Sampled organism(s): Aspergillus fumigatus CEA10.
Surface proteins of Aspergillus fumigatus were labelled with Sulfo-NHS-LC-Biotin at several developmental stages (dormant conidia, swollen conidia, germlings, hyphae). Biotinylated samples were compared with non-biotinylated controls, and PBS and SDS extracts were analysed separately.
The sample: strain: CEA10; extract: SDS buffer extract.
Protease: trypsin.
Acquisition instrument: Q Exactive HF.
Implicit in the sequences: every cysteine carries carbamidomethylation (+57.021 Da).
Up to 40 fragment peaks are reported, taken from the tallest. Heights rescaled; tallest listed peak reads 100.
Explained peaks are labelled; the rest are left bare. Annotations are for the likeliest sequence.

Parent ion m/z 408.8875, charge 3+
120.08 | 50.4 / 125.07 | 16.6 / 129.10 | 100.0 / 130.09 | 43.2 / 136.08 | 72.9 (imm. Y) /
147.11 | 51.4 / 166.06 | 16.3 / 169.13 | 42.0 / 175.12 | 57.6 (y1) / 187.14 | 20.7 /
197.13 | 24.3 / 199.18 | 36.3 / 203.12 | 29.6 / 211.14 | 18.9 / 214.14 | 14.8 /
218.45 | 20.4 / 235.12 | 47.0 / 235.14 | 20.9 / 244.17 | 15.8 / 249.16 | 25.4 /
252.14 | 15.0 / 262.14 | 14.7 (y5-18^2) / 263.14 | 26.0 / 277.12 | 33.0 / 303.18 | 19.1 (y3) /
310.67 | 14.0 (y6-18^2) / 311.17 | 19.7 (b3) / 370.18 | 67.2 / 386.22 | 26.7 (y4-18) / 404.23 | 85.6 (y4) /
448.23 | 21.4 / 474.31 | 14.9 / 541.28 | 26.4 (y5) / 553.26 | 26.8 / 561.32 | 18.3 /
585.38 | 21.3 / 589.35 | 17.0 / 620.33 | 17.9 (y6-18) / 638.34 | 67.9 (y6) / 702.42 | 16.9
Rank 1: NPVYIPHTAGR (0.99)
Chemical formula: C55H85N17O15
Monoisotopic mass: 1223.6411 Da
Mass error: -0.4 ppm
Intensity explained: 33%
From protein: Ribosomal protein S5 (RPS5, A0A229Y2Z7)
Location: 56-66
Measured neutral mass: 1223.641 Da